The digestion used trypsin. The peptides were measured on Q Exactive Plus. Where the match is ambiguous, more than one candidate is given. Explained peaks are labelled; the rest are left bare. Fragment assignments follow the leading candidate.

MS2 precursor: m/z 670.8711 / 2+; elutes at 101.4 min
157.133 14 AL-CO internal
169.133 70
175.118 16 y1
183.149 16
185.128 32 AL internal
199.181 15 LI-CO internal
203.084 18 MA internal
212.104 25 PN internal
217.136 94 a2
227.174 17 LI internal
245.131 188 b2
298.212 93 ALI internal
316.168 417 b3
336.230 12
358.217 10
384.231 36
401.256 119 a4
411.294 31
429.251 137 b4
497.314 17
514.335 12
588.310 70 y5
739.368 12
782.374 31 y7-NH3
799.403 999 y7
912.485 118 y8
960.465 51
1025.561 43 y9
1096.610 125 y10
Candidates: {"LMALIPNPSTQR": "99%"}
Modifications: none
Formula: C58H101N17O17S
Precursor mass error: -0.4 ppm
Share of listed intensity explained: 91%
Bonds covered: 6 of 11
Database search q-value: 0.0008
Measured neutral mass: 1339.728 Da
Peptide ends: one end was not made by the enzyme
Order not shown by the fragments: L1-M2, P6-N7, P8-Q11